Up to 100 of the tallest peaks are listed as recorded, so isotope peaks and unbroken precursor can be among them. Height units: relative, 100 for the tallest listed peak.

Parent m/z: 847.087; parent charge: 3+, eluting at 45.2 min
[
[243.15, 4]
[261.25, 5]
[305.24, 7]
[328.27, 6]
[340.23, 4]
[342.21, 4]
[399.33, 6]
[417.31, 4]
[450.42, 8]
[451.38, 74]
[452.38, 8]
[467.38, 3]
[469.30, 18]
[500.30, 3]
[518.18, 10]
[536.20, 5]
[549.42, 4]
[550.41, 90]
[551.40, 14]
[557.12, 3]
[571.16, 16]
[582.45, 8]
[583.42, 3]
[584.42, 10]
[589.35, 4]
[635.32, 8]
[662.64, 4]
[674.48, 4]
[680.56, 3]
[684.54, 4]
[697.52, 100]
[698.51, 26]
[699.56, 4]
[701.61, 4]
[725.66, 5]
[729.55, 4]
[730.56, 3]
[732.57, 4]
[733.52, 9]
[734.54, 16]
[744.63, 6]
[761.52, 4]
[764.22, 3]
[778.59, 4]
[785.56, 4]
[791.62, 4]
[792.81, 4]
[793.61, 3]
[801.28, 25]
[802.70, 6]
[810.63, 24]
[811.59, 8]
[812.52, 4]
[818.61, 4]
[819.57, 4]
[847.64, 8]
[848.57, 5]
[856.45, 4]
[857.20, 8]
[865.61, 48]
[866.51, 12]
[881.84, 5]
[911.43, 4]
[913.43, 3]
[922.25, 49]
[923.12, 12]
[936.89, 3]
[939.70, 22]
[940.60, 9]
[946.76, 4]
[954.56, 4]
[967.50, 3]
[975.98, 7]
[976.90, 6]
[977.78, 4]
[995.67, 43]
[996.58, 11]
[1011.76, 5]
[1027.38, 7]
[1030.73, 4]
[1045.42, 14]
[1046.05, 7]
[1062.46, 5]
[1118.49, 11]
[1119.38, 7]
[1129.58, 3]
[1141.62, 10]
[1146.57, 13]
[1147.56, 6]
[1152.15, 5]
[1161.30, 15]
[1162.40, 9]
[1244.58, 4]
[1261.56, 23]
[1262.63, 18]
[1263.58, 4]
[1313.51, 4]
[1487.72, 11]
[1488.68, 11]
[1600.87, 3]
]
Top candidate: [+42.0106]-TDSATANGDDRDPEIELFVK[+304.2054] [0.99]
Elemental formula: C101[13C]7H171N28[15N]O41 | Calculated monoisotopic mass: 2538.2392 Da | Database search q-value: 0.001 | Protein match: Chloride intracellular channel protein 5 (Clic5, Q9EPT8) | Protein positions: 2-21 | Observed mass: 2538.239 Da | Residues the ladder does not order: T1-A4, N7-R11, P13-E14
Peak assignments:
y1+: 451.38
y2+: 550.41
y3+: 697.52
y4+: 810.63
y5+: 939.70
y14++: 975.98
y15++: 1011.76
b4+: 417.31
b5+: 518.18
b6+: 589.35
b11+: 1146.57
b12+: 1261.56
b14+: 1487.72
b15+: 1600.87
b15++: 801.28
b16++: 865.61
b17++: 922.25
b18++: 995.67
b19++: 1045.42
b3-H2O+: 328.27
b5-H2O+: 500.30
b12-NH3+: 1244.58
y1+ isotope: 452.38
y2+ isotope: 551.40
y3+ isotope: 698.51
y4+ isotope: 811.59
y5+ isotope: 940.60
b11+ isotope: 1147.56
b12+ isotope: 1262.63
b14+ isotope: 1488.68

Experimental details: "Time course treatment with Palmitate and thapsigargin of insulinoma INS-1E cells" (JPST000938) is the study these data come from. The sample material stems from Rattus rattus. The sample: material: INS-1E insulinoma cells; strain: INS-1E. The enzyme used for digestion was trypsin. The fragmentation method was CID, and the measurements were made on LTQ Orbitrap Velos. Expect fragment mass errors of up to 0.5 m/z.